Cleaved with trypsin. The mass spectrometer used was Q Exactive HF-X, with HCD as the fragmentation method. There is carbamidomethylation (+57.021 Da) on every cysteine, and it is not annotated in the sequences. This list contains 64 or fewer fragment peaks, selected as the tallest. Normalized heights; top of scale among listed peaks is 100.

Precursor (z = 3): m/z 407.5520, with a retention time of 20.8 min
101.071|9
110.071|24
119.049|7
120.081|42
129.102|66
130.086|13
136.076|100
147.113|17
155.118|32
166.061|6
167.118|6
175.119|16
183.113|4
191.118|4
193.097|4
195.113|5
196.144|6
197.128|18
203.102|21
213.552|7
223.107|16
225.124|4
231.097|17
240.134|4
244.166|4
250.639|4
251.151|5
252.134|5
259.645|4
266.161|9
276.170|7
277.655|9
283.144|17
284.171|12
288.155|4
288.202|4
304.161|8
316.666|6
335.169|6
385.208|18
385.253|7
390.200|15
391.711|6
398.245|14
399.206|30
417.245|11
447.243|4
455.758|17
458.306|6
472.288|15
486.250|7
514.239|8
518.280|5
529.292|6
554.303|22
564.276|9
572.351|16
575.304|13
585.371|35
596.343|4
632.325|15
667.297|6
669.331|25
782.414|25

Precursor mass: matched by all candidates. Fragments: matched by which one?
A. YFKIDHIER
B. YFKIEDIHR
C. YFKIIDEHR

A, YFKIDHIER.

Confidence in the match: secure, 99%
Peak annotations:
imm Y: 136.076
imm F: 120.081
y6: 782.414
y5: 669.331
imm H: 110.071
y4: 554.303
a2: 283.144
y7^2+: 455.758
y1: 175.119
y3: 417.245
y4^2+: 277.655
y2: 304.161
y6^2+: 391.711
y8^2+: 529.292
y5^2+: 335.169
y7-17^2+: 447.243